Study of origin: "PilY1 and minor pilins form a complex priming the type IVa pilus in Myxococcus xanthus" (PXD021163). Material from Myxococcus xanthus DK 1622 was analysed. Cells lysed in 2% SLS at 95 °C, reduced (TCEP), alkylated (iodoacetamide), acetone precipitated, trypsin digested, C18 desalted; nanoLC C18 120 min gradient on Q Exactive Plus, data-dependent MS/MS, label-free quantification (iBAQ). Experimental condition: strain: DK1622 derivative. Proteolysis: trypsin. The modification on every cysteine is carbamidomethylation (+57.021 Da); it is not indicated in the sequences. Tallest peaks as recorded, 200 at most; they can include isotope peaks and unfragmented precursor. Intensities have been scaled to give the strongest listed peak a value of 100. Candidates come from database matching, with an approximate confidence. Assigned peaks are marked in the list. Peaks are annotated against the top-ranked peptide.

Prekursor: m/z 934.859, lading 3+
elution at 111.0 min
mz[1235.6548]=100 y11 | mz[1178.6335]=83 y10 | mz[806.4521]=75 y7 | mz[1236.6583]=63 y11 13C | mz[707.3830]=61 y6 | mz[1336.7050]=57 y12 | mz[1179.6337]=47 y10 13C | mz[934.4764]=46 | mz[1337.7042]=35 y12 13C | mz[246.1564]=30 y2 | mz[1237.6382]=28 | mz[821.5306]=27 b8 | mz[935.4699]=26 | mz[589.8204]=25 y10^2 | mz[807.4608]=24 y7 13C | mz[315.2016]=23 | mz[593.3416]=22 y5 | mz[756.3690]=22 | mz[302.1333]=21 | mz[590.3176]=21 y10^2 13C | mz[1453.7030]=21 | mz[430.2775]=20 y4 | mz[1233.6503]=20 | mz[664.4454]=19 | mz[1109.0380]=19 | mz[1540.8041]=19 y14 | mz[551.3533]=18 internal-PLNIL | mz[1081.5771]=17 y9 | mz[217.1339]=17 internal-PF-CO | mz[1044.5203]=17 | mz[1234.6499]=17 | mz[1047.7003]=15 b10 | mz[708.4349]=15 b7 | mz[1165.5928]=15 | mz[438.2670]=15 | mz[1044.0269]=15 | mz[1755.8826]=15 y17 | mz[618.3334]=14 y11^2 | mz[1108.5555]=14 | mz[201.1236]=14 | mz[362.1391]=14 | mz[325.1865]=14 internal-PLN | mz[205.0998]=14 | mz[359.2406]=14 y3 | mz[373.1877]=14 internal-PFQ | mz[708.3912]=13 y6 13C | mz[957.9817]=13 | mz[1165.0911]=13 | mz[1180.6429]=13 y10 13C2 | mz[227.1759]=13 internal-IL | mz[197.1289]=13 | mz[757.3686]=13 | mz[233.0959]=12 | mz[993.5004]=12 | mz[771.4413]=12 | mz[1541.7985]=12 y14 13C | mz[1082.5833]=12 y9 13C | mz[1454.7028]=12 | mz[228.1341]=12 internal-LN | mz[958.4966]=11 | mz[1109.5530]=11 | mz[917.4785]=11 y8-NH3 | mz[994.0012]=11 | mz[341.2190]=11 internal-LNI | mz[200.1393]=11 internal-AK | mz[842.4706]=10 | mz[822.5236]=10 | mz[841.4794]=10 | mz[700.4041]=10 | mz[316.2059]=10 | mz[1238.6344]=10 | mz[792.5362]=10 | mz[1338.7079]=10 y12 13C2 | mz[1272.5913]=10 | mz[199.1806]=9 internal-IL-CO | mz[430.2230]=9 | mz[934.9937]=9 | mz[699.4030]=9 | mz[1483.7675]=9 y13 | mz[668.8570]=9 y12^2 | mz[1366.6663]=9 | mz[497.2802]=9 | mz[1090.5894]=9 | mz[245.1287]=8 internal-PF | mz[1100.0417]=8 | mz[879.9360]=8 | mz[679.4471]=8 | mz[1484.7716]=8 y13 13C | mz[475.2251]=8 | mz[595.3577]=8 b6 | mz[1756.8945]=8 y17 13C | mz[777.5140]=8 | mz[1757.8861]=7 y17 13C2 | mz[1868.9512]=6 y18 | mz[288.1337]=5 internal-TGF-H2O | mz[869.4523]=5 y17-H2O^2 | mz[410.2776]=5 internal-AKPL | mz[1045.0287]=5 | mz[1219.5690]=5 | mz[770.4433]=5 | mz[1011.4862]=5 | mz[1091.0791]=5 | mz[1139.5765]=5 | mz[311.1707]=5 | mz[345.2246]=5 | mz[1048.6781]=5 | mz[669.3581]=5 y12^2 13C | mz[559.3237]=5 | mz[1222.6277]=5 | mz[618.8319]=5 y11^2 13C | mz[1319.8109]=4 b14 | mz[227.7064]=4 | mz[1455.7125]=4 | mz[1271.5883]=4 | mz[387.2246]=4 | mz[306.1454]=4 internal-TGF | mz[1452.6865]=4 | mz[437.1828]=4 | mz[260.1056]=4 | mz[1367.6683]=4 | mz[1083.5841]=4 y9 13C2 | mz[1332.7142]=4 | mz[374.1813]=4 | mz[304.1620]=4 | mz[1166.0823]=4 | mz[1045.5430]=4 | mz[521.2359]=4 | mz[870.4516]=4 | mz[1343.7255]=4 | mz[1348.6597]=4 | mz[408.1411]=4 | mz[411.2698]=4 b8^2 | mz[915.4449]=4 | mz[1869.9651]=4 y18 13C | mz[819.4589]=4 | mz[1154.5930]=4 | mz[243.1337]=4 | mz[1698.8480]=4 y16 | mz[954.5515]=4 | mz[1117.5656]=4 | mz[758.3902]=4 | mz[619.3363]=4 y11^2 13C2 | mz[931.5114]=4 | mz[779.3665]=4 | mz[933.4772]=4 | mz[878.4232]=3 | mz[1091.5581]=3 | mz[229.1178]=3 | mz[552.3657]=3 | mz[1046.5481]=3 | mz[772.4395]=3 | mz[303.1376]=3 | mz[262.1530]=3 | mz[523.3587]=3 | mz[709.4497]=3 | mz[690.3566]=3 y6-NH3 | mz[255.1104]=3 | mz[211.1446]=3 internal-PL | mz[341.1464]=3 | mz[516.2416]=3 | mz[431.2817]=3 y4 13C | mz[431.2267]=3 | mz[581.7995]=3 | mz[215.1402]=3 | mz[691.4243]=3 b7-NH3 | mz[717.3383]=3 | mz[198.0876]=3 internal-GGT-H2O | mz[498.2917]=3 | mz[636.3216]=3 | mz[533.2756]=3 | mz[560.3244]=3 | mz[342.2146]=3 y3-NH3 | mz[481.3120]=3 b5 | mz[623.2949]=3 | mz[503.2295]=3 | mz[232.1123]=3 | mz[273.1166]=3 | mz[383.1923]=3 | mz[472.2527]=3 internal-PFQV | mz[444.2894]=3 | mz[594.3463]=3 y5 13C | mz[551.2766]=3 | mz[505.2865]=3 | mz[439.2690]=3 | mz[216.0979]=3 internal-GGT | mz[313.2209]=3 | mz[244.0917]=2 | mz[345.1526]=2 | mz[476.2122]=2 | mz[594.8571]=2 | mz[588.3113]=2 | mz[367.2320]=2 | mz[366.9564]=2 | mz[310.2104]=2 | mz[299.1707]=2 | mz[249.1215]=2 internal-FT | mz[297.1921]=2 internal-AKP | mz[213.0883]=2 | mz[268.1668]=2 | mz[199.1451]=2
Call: AAKPLNILILGGTGFTGPFQVNYALAR (confident)
Modifications: none; Chemical formula: C131H208N34O34; Calculated mass: 2801.5592 Da; Intensity explained: 54%; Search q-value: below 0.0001; Neutral mass: 2801.555 Da